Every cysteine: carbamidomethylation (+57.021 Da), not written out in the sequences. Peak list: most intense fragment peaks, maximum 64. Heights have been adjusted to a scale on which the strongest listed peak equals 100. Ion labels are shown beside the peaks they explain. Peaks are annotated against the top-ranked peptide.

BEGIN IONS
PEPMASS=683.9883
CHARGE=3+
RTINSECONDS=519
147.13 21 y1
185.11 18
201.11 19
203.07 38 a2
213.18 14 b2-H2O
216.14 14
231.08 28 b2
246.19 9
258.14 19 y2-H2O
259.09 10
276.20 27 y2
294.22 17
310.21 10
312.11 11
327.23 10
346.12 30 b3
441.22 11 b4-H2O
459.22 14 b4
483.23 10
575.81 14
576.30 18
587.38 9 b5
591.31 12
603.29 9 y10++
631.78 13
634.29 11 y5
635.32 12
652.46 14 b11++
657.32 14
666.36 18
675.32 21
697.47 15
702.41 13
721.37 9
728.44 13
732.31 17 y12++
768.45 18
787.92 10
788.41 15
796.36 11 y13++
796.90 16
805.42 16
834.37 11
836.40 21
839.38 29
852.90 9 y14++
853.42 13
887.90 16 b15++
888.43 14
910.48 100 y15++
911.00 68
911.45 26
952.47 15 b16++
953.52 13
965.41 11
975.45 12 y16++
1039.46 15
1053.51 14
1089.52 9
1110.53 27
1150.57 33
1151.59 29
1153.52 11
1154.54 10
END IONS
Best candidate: TEDIQEESKNEIKDDEK
ID confidence: very high, 99%
Chemical formula: C83H136N22O38 | Calculated mass: 2048.9386 Da | Precursor error: +2.2 ppm | Explained intensity: 37% | Backbone bonds with an ion: 10 of 16 | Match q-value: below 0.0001 | Source protein: Uncharacterized protein (Nmar_1189, A9A5T0) | Taxon: Nitrosopumilus maritimus | Observed mass: 2048.943 Da

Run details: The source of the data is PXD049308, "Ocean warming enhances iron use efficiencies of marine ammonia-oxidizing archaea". Species of origin: Nitrosopumilus maritimus SCM1. Recorded for this sample: strain: SCM1; material: whole cells; medium: trace metal clean medium with 1 mM ammonia. enzyme=trypsin. Instrument for these spectra: Orbitrap Fusion. The fragment scans are low resolution (about ±0.5 m/z).